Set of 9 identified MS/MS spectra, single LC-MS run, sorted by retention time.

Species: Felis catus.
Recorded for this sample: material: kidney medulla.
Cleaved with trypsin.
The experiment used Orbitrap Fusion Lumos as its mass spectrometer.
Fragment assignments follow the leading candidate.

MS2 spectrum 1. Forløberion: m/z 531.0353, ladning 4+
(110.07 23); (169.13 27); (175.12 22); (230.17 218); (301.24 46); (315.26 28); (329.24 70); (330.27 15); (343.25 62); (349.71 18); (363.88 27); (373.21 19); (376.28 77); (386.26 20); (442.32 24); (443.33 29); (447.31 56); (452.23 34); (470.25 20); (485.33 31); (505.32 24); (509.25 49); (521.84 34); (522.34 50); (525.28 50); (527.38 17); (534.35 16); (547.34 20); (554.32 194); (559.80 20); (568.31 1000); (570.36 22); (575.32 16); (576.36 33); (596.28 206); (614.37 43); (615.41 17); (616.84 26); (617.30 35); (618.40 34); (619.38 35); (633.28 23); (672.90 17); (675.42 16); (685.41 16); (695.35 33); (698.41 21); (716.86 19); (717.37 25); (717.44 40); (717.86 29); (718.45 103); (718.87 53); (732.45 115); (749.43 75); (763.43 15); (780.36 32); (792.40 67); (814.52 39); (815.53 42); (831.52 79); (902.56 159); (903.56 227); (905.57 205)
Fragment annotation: 568.31: b10 2+, 596.28: y6, 792.40: y8, 509.25: y5, 452.23: y4, 695.35: y7, 616.84: b11 2+, 175.12: y1, 559.80: b10-NH3 2+, 470.25: b8 2+, 763.43: b14 2+
Assignment: REEAPSLRPVPPPVSGGGYR
Confidence in the match: 0.90
Chemical formula: C93H149N29O28 | Precursor mass error: -0.3 ppm | Share of listed intensity explained: 35% | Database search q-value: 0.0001 | Source protein: Fibrinogen beta chain (FGB, A0ABI7Z0Z5) | Location: 93-112 | Residues the ladder does not order: R1-R8, P9-V10, G17-Y19

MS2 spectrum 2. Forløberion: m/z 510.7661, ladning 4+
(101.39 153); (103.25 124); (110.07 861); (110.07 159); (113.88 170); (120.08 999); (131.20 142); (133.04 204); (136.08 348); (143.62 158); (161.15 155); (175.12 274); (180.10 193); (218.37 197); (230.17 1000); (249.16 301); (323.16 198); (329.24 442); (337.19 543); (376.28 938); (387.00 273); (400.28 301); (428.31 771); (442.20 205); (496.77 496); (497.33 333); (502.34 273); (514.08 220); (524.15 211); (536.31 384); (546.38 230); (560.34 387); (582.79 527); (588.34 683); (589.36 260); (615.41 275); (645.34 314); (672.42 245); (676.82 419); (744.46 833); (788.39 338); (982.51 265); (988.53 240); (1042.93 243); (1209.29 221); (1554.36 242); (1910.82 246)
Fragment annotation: 230.17: intact tag, 376.28: y1, 110.07: H immonium, 428.31: b2, 588.34: b3, 337.19: y3 2+, 582.79: y7 2+, 329.24: b1, 676.82: y9 2+, 560.34: a3, 536.31: y2, 136.08: Y immonium, 788.39: y4, 133.04: C(cam) immonium
Assignment: (tmt)-VVC(cam)VGMNYVDHC(cam)K(tmt) at M+1
Confidence in the match: 0.90
Chemical formula: C82[13C]8H145N21[15N]2O24S3 | Share of listed intensity explained: 46% | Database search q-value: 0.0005 | Source protein: Fumarylacetoacetase-like C-terminal domain-containing protein (FAHD2A, A0ABI7Y0I2) | Location: 112-124 | Residues the ladder does not order: G5-M6, N7-V9

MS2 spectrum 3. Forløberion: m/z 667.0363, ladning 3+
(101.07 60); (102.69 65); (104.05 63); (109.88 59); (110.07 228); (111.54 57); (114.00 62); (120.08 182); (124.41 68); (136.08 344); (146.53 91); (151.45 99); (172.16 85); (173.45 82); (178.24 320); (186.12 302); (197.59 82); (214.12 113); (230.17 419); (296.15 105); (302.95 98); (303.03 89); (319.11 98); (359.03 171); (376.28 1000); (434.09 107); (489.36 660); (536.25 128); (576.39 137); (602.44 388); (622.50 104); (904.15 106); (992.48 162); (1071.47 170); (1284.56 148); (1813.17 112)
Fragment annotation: 376.28: y1, 489.36: y2, 230.17: intact tag, 602.44: y3, 136.08: Y immonium, 186.12: a2, 110.07: H immonium, 992.48: b9, 1284.56: b11, 214.12: b2, 101.07: Q immonium
Assignment: NVQAWHAGQYEILLK(tmt)
Confidence in the match: 0.90
Chemical formula: C90[13C]4H144N23[15N]O24 | Precursor mass error: -1.0 ppm | Share of listed intensity explained: 58% | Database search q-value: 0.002 | Source protein: Myosin light chain kinase, smooth muscle (MYLK, A0ABI7XV90) | Location: 815-829 | Residues the ladder does not order: N1-V2, Q3-Q9, Y10-E11

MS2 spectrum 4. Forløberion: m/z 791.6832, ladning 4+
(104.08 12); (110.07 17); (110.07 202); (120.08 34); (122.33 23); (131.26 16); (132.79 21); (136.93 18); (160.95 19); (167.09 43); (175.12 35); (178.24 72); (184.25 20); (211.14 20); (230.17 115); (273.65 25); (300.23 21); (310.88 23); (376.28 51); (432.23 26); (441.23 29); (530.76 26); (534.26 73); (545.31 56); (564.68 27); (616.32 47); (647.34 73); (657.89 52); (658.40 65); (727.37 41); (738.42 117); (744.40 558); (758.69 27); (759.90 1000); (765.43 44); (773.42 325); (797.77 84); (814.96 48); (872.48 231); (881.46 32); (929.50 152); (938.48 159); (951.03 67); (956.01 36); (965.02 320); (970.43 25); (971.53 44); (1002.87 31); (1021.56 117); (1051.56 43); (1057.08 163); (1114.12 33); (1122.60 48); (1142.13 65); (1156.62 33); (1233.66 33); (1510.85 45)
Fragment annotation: 744.40: y8, 773.42: b5, 965.02: b15 2+, 872.48: b12 2+, 110.07: H immonium, 1057.08: b17 2+, 938.48: y10, 929.50: b14 2+, 1021.56: b16 2+, 230.17: intact tag, 797.77: y23 3+, 647.34: y7, 534.26: y6, 658.40: b4, 1142.13: b19 2+, 545.31: b3, 657.89: b8 2+, 814.96: b11 2+, 1122.60: y12, 765.43: b10 2+, 1051.56: y11, 727.37: y8-NH3, 956.01: b15-H2O 2+, 175.12: y1, 881.46: y9, 441.23: y9 2+, 432.23: y9-H2O 2+, 211.14: int(PL)
Assignment: (tmt)-SLDLDPSK(tmt)TNVN(deam)GGAIALGHPLGGSGTR
Confidence in the match: 0.98
Chemical formula: C130[13C]8H229N37[15N]2O45 | Precursor mass error: -0.1 ppm | Share of listed intensity explained: 62% | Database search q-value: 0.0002 | Source protein: Acetyl-CoA acyltransferase 2 (ACAA2, A0ABI7Y556) | Location: 333-360 | Residues the ladder does not order: S1-D3, P6-K8, T9-N10, G23-T27

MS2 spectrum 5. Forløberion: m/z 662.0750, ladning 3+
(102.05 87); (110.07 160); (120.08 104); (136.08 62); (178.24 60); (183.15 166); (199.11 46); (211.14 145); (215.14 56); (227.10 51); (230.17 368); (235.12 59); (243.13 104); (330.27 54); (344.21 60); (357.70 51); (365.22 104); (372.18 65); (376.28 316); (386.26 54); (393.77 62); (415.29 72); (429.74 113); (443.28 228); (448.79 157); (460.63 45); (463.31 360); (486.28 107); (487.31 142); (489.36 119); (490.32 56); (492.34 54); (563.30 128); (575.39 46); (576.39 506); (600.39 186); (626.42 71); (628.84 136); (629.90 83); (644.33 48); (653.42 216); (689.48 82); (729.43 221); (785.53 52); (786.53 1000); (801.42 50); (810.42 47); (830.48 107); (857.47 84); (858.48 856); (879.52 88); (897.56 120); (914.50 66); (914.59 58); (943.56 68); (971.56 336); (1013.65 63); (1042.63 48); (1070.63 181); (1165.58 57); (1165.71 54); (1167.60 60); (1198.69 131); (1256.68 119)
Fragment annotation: 786.53: y5, 858.48: b5, 576.39: y3, 230.17: intact tag, 463.31: y2, 971.56: b6, 376.28: y1, 729.43: b4, 600.39: b3, 1070.63: b7, 183.15: int(PI-CO), 448.79: y6-H2O 2+, 211.14: int(PI), 487.31: b2, 1198.69: b8, 897.56: y6-NH3, 429.74: b5 2+, 830.48: a5, 486.28: b6 2+, 365.22: b4 2+, 243.13: int(EL), 102.05: E immonium, 689.48: y4, 943.56: a6, 372.18: int(ELE), 1013.65: y7, 393.77: y5 2+, 914.59: y6, 215.14: int(EL-CO), 330.27: a1, 1042.63: a7
Assignment: K(tmt)ELEEIVQPIISK(tmt)
Confidence in the match: 0.95
Chemical formula: C85[13C]8H160N18[15N]2O26 | Precursor mass error: +0.5 ppm | Share of listed intensity explained: 70% | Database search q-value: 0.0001 | Source protein: 78 kDa glucose-regulated protein (HSPA5, A0ABI7ZXH2) | Location: 621-633 | Residues the ladder does not order: K1-E2

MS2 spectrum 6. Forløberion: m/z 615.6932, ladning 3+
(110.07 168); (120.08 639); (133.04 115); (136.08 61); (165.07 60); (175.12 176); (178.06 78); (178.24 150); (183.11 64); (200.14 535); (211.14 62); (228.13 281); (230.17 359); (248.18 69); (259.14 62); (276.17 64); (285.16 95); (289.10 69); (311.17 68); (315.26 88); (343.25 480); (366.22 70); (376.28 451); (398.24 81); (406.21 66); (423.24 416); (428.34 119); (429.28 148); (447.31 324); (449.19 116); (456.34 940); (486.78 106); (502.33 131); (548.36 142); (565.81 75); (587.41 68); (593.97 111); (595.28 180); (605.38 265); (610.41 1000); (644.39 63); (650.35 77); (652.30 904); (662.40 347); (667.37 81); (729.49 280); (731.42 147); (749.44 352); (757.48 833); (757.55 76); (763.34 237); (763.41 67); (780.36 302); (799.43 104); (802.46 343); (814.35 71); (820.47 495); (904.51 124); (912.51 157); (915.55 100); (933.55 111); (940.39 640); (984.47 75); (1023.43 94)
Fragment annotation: 200.14: a2, 820.47: y7, 376.28: y1, 230.17: intact tag, 749.44: y6, 662.40: y5, 802.46: y7-H2O, 447.31: y2, 228.13: b2, 605.38: y4, 912.51: b9, 731.42: y6-H2O, 548.36: y3, 933.55: y8, 799.43: b8, 915.55: y8-H2O, 285.16: int(GLN), 398.24: int(GLNL), 667.37: b7-H2O, 366.22: y6-H2O 2+, 311.17: b3-H2O, 644.39: y5-H2O
Assignment: NLTSVGLNLIASGGTAK(tmt)
Confidence in the match: 0.99
Chemical formula: C77[13C]4H142N21[15N]O26 | Precursor mass error: +0.4 ppm | Share of listed intensity explained: 34% | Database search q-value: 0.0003 | Source protein: Bifunctional purine biosynthesis protein ATIC (ATIC, A0ABI7ZRX7) | Location: 23-39 | Residues the ladder does not order: N1-L2, T3-N8

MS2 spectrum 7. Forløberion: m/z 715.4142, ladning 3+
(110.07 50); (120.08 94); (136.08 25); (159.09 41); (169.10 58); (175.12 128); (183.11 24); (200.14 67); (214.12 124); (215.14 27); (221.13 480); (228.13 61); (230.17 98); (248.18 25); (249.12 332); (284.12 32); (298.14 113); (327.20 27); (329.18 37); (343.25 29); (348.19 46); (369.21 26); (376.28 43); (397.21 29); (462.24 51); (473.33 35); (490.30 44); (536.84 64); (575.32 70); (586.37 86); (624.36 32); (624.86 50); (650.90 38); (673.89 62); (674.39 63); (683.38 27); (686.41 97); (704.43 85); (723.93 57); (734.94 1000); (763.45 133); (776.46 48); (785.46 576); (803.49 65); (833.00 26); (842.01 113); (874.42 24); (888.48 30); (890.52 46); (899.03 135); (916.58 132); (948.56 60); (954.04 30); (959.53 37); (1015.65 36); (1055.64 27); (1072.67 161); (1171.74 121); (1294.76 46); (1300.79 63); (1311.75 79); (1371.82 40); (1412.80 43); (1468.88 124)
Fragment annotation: 734.94: y12 2+, 785.46: y13 2+, 221.13: a2, 249.12: b2, 1072.67: y8, 899.03: y15 2+, 916.58: y6, 175.12: y1, 1468.88: y12, 214.12: int(VN), 1171.74: y9, 842.01: y14 2+, 298.14: int(PAE), 230.17: intact tag, 686.41: y11 2+, 120.08: F immonium, 586.37: y9 2+, 704.43: y4, 575.32: b5, 200.14: int(NI-CO), 803.49: y5, 536.84: y8 2+, 1300.79: y10, 228.13: int(NI), 948.56: y16 2+, 169.10: int(PA), 462.24: b4, 776.46: y13-H2O 2+, 348.19: b3, 890.52: y15-NH3 2+, 1371.82: y11, 650.90: y10 2+, 329.18: int(NIT), 1015.65: y7, 397.21: int(PAEV), 327.20: int(VNI), 1055.64: y8-NH3, 215.14: int(IT), 833.00: y14-H2O 2+
Assignment: TFVNITPAEVGVLVGK(tmt)DR
Confidence in the match: 0.99
Chemical formula: C94[13C]4H163N24[15N]O28 | Precursor mass error: +0.2 ppm | Share of listed intensity explained: 82% | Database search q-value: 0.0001 | Source protein: Profilin (PFN1, A0ABI7ZTY4) | Location: 80-97 | Residues the ladder does not order: T1-F2, G15-D17

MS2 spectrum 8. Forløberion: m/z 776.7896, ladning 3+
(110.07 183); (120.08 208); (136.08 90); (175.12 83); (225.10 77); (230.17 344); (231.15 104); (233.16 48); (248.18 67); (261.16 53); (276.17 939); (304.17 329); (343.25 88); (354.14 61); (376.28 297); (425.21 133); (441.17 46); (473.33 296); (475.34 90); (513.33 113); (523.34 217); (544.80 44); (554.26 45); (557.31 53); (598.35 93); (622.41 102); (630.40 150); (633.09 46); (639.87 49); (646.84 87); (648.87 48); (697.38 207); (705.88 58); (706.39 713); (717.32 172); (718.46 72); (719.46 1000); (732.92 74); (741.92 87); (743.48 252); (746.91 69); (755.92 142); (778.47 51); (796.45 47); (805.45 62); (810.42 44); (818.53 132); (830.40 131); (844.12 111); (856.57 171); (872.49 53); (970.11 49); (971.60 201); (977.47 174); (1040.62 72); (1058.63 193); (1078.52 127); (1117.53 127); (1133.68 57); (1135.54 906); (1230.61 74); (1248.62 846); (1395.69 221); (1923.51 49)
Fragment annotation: 719.46: y4, 706.39: b11 2+, 230.17: intact tag, 376.28: y1, 743.48: b5, 523.34: y2, 120.08: F immonium, 697.38: b11-H2O 2+, 971.60: b7, 1058.63: b8, 110.07: H immonium, 856.57: b6, 630.40: b4, 755.92: b12 2+, 818.53: y5, 622.41: y3, 598.35: b9 2+, 343.25: b1, 225.10: int(SH), 1040.62: b8-H2O, 746.91: b12-H2O 2+, 805.45: b13 2+, 354.14: int(HTD), 1133.68: y8, 639.87: b10-H2O 2+, 648.87: b10 2+, 796.45: b13-H2O 2+, 441.17: int(N(deam)SHT)
Assignment: (tmt)-LSSLLLN(deam)SHTDVVPVFK(tmt)
Confidence in the match: 0.99
Chemical formula: C102[13C]8H180N22[15N]2O30 | Precursor mass error: -1.6 ppm | Share of listed intensity explained: 47% | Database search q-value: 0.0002 | Source protein: N-acyl-aliphatic-L-amino acid amidohydrolase (GFUS, A0ABI8A0W7) | Location: 122-138 | Residues the ladder does not order: S2-L4

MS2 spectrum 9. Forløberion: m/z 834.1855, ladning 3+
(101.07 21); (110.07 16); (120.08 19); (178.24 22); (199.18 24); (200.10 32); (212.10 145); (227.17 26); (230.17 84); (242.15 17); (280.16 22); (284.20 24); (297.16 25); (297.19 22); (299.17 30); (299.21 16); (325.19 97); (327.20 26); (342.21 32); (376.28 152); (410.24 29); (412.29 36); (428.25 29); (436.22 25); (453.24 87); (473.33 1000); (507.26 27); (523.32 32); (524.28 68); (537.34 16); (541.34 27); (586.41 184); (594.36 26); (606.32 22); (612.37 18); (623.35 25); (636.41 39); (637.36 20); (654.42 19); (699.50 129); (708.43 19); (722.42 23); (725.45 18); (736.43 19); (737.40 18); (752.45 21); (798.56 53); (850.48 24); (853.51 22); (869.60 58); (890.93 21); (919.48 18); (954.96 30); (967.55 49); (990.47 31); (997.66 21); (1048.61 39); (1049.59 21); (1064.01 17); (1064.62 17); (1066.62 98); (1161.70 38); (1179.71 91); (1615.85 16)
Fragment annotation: 473.33: y2, 586.41: y3, 376.28: y1, 212.10: int(PN), 699.50: y4, 1066.62: b12, 325.19: int(LPN), 1179.71: b13, 453.24: int(PNIQ), 230.17: intact tag, 524.28: int(PNIQA), 869.60: y6, 798.56: y5, 967.55: b11, 636.41: b7-H2O, 1048.61: b12-H2O, 1161.70: b13-H2O, 523.32: b6-H2O, 200.10: int(AQ), 299.17: int(QAV), 541.34: b6, 327.20: int(LGGV), 227.17: b2, 623.35: int(PNIQAV), 199.18: a2, 284.20: b3, 853.51: b9, 101.07: Q immonium, 1049.59: b12-NH3, 997.66: y7, 654.42: b7, 725.45: b8, 242.15: int(IQ)
Assignment: LLGGVTIAQGGVLPNIQAVLLPK(tmt)
Confidence in the match: 0.99
Chemical formula: C113[13C]4H203N28[15N]O30 | Precursor mass error: -0.3 ppm | Share of listed intensity explained: 80% | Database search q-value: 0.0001 | Residues the ladder does not order: G4-T6, P14-I16